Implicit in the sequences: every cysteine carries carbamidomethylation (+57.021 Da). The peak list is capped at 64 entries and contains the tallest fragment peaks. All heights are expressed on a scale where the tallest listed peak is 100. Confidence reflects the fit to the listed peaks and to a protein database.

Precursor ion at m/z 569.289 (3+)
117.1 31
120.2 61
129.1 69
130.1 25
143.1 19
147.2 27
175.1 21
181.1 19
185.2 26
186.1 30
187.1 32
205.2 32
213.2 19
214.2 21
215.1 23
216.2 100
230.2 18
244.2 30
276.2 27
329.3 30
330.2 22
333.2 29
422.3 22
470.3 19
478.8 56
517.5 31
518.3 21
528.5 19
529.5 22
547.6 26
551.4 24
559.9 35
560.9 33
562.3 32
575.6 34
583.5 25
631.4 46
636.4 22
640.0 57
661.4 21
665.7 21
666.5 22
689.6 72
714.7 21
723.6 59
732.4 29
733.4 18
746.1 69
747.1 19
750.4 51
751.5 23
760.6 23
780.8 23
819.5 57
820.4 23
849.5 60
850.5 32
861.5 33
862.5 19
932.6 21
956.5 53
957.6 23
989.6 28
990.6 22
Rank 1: SQLVEDGKVNTICSR (0.99)
Calculated mass: 1704.8465 Da
Bond coverage: 9 of 14
Protein match: CUB and zona pellucida-like domain-containing protein 1 (A0A913YRR3)
Protein positions: 144-158
Neutral mass: 1704.845 Da
Assigned peaks:
| m/z | ion |
|---|---|
| 216.2 | b2 |
| 689.6 | y12^2 |
| 746.1 | y13^2 |
| 849.5 | y7 |
| 640.0 | y11^2 |
| 478.8 | b9^2 |
| 956.5 | b9 |
| 750.4 | y6 |
| 575.6 | y10^2 |
| 850.5 | y7 isotope |
| 329.3 | b3 |
| 244.2 | y2-H2O |
| 732.4 | y6-H2O |
| 751.5 | y6 isotope |
| 957.6 | b9 isotope |
| 422.3 | y3 |
| 636.4 | y5 |
| 175.1 | y1 |

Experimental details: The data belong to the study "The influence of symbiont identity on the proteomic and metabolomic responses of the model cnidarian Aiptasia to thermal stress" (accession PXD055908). Source organism: Exaiptasia diaphana. Experimental condition: material: host tissue fraction (symbionts removed). The peptides result from digestion with trypsin. For these measurements the instrument was Orbitrap Fusion Lumos and fragmentation was done by HCD. Fragment m/z values are accurate only to about 0.5.